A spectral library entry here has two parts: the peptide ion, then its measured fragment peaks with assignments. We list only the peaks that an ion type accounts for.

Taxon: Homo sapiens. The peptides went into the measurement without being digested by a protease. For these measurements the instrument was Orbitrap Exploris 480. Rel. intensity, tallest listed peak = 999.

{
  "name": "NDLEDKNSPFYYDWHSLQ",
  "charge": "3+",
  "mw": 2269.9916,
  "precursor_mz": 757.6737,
  "mz": [101.071,110.071,120.081,130.050,136.076,147.077,202.083,230.078,343.162,484.251,507.231,670.333,678.308,785.359,898.401,900.404,916.405,948.423,964.932,965.426,1021.475,1111.490,1160.524,1355.609],
  "intensity": [179,144,139,221,999,438,251,592,311,212,119,268,147,427,129,152,359,619,186,280,221,382,252,115],
  "label": ["Imm-Q","Imm-H","Imm-F","y1-NH3","Imm-Y","y1","a2","b2","b3","y4","b9^2+","y5","y10^2+","y6","b8-H2O","y14^2+","b8","y7","y15^2+","y15^2+ 13C","y16^2+","y8","b10","y10"]
}
Chance of being right: 0.99